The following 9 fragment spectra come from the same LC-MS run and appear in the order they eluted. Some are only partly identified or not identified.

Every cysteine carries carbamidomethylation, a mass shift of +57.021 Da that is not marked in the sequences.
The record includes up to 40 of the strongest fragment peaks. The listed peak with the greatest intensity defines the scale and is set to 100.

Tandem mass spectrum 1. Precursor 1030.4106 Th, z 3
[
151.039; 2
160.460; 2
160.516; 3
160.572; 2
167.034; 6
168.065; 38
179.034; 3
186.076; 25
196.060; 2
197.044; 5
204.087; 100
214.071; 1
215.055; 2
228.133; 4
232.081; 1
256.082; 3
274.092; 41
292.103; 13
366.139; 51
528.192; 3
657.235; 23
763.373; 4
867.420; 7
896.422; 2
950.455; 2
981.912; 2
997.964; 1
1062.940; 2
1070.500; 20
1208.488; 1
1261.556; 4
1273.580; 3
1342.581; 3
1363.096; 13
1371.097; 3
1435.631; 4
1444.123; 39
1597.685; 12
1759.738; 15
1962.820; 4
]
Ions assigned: no assignments
Rank 1: unknown
Measured neutral mass: 3088.210 Da

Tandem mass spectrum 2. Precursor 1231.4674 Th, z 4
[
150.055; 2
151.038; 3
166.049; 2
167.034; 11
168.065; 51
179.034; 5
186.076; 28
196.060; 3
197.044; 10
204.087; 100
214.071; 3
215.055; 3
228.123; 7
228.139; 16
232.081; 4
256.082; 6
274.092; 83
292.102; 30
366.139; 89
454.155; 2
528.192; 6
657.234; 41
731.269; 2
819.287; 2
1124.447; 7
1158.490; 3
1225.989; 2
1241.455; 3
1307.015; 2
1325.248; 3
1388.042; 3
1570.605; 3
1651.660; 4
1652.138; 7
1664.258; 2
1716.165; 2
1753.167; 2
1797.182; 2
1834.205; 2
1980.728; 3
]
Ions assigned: no assignments
Rank 1: unknown
Measured neutral mass: 4921.840 Da

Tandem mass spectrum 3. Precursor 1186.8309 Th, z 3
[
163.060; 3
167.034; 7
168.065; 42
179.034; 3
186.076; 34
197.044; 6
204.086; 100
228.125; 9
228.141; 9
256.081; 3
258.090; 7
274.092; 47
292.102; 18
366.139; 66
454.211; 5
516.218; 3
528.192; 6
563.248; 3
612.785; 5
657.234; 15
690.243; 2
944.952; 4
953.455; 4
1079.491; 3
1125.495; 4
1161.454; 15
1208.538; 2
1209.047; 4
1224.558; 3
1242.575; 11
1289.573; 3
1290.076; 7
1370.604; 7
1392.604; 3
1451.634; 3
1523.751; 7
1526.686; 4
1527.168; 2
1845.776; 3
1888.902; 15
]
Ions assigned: no assignments
Rank 1: no reliable match
Measured neutral mass: 3557.471 Da

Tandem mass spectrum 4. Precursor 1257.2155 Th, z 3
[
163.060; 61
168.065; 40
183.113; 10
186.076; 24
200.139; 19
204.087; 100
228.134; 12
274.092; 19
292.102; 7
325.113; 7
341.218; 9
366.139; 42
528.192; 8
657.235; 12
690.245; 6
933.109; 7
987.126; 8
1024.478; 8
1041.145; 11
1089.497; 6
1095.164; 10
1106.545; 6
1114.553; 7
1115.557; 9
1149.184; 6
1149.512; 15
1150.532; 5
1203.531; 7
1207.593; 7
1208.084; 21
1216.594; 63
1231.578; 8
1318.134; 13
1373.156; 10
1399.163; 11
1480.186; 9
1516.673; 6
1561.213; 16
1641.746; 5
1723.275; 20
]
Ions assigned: no assignments
Rank 1: no peptide assigned
Measured neutral mass: 3768.625 Da

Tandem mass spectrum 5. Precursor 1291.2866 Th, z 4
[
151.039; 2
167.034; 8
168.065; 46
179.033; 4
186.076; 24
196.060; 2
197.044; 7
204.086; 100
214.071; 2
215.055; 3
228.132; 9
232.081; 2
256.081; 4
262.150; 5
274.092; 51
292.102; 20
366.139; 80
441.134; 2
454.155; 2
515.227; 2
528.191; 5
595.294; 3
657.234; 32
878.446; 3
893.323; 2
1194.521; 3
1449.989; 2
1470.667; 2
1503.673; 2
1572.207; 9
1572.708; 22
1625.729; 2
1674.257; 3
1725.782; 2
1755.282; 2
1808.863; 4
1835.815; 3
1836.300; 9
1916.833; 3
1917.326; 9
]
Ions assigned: no assignments
Rank 1: unknown
Measured neutral mass: 5161.117 Da

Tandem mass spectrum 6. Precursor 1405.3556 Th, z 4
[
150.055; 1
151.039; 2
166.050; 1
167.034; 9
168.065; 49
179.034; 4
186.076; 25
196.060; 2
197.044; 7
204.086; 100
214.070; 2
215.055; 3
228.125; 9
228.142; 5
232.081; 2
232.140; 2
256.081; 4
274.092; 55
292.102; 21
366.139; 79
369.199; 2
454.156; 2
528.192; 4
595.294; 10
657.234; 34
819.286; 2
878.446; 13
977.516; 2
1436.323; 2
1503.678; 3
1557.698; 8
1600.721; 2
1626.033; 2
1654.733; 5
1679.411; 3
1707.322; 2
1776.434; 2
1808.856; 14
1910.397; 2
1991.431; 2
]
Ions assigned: no assignments
Rank 1: unidentified
Measured neutral mass: 5617.393 Da

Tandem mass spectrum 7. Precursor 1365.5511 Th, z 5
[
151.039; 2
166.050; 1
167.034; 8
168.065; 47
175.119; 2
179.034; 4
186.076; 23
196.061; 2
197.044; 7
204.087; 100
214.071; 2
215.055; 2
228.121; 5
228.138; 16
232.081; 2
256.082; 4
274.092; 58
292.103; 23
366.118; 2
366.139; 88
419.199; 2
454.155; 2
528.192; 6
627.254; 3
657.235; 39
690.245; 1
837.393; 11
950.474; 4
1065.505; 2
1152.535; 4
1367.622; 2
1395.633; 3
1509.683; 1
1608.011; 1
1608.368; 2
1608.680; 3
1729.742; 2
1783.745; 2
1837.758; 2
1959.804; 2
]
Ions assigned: y1 at 175.119, y4 at 627.254, y6 at 837.393, y6 2+ at 419.199, y7 at 950.474, y8 at 1065.505, y9 at 1152.535, y11 at 1395.633, y12 at 1509.683, HexNAc-2H2O at 168.065, HexNAc-H2O at 186.076, HexNAc at 204.087, NeuAc-H2O at 274.092, NeuAc at 292.103, HexHexNAc at 366.139, Hex2HexNAc at 528.192, HexHexNAcNeuAc at 657.235, Y1 3+ at 1608.011, Y4 3+ at 1783.745, Y5 3+ at 1837.758
Rank 1: LN(HexNAc4Hex5NeuAc2)DTLDYECHDGYESNTGSTTGSIVCGYNGWSDLPICYER (confidence 90%)
Modifications: an N-glycan of composition HexNAc4Hex5NeuAc2 on N2
Monoisotopic mass: 6822.6996 Da
Intensity explained: 86%
Bonds covered: 8 of 39
Measured neutral mass: 6822.719 Da

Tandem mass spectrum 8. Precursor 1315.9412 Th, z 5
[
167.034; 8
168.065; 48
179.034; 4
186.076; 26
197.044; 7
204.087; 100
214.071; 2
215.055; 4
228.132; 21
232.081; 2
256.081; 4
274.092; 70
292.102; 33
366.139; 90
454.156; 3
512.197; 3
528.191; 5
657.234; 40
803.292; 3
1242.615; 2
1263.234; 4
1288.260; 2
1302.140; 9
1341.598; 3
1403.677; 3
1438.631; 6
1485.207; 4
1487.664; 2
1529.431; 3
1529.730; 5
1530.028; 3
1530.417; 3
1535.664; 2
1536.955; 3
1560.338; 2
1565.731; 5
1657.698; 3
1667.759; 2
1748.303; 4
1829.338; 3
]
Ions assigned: no assignments
Rank 1: unidentified
Measured neutral mass: 6574.670 Da

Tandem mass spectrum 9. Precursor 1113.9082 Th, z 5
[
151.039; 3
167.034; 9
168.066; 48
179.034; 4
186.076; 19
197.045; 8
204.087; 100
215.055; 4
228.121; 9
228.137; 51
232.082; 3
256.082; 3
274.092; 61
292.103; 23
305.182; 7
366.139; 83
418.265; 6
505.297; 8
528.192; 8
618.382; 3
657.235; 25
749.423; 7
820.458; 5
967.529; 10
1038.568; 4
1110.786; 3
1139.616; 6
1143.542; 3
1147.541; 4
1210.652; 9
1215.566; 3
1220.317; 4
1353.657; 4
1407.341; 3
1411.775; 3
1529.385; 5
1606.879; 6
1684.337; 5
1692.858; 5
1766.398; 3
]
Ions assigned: no assignments
Rank 1: none found
Measured neutral mass: 5564.505 Da

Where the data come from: Proteins were digested with trypsin. Fragmentation was done with HCD.